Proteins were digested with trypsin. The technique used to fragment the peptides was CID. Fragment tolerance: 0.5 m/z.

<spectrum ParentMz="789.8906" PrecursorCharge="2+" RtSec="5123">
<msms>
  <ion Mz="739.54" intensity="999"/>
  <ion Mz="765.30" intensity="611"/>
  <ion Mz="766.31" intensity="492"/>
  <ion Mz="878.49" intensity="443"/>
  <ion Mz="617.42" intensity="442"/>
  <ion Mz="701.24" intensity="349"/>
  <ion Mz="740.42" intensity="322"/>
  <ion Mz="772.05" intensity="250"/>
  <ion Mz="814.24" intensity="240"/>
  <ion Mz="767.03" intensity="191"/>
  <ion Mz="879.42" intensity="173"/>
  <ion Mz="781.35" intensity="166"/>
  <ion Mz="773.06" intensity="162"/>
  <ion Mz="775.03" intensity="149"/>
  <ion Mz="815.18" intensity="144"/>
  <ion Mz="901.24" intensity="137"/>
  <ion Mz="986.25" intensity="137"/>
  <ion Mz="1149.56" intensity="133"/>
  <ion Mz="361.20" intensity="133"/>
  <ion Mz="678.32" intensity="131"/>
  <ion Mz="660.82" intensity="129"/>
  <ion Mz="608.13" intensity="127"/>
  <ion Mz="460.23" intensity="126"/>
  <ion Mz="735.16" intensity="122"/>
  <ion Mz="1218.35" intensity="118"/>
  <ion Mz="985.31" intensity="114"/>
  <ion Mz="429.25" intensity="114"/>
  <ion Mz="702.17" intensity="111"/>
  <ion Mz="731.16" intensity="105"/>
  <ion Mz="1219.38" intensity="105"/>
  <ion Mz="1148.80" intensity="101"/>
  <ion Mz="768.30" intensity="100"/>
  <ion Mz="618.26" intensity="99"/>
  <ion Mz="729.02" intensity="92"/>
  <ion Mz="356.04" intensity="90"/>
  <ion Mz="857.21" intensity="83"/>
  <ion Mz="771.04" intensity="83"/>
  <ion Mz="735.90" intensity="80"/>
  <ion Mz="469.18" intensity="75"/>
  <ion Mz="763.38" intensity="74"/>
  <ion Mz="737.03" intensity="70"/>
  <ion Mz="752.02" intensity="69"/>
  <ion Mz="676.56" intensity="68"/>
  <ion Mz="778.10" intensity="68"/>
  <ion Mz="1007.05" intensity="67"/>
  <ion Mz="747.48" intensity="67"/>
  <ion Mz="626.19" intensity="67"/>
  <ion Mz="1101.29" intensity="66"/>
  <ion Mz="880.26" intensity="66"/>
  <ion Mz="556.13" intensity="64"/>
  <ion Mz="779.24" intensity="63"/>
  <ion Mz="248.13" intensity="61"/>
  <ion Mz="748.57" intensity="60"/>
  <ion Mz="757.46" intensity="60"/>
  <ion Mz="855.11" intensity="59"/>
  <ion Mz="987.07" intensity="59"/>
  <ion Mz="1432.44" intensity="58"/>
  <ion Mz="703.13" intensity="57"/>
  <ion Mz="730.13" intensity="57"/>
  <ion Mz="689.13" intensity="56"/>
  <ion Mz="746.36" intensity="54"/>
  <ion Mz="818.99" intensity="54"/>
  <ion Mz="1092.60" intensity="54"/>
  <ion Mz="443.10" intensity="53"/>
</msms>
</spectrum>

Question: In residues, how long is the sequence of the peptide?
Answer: The peptide is 14 residues long.

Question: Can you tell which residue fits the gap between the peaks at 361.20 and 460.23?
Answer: A residue mass of 99.07, that of valine (V), matches the observed gap of 99.03.

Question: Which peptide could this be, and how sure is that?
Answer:
1. [-17.0265]-QFSPEEISSMVLTK	99%

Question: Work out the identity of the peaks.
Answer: 248.13 y2, 361.20 y3, 460.23 y4, 678.32 y6, 765.30 y7, 878.49 y8, 617.42 y11++, 660.82 y12++, 443.10 b4, 701.24 b6, 814.24 b7, 901.24 b8, 1218.35 b11, 747.48 y7-H2O, 1101.29 b10-H2O, 702.17 b6 isotope, 815.18 b7 isotope, 879.42 y8 isotope, 1219.38 b11 isotope

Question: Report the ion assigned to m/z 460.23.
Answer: The peak at m/z 460.23 is assigned to y4, which represents the last 4 residues (VLTK), charge 1+.

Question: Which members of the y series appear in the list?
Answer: y2, y3, y4, y6, y7, y8, y11 and y12.

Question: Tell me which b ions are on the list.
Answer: b4, b6, b7, b8 and b11.

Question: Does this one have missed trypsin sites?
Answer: None.